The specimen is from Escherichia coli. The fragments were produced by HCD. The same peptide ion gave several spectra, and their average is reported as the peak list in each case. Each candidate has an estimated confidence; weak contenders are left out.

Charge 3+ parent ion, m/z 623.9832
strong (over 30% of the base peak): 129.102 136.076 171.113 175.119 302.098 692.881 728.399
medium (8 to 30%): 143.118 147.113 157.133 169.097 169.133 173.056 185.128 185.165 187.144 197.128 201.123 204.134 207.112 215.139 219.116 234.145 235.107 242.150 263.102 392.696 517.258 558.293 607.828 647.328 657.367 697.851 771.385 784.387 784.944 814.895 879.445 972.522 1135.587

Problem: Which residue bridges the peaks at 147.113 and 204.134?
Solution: Subtraction gives 57.021, which matches the residue mass of glycine (G) (57.021).

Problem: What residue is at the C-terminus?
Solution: K (lysine).

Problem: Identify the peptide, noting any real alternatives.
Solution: LGASFMQYC[Carbamidomethyl]LRPEIGK - near certain, 99%

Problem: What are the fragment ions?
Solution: 147.113 [y1 +K]; 204.134 [y2 +G]; 972.522 [y8]; 1135.587 [y9 +Y]; 697.851 [y11++ +MQ]; 771.385 [y12++ +F]; 814.895 [y13++ +S]; 171.113 [b2 +LG]; 242.150 [b3 +A]; 129.102 [y1-H2O]; 143.118 [a2]; 136.076 [immonium Y]

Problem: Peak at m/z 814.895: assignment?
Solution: m/z 814.895 is due to y13++, that is, the last 13 residues (SFMQYCLRPEIGK), charge 2+.

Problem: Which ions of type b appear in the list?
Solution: b2 and b3.

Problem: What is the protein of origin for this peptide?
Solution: Protein PhoH (phoH, P0A9K1), residues 238 to 253.

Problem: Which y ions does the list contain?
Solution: y1, y2, y8, y9, y11, y12 and y13.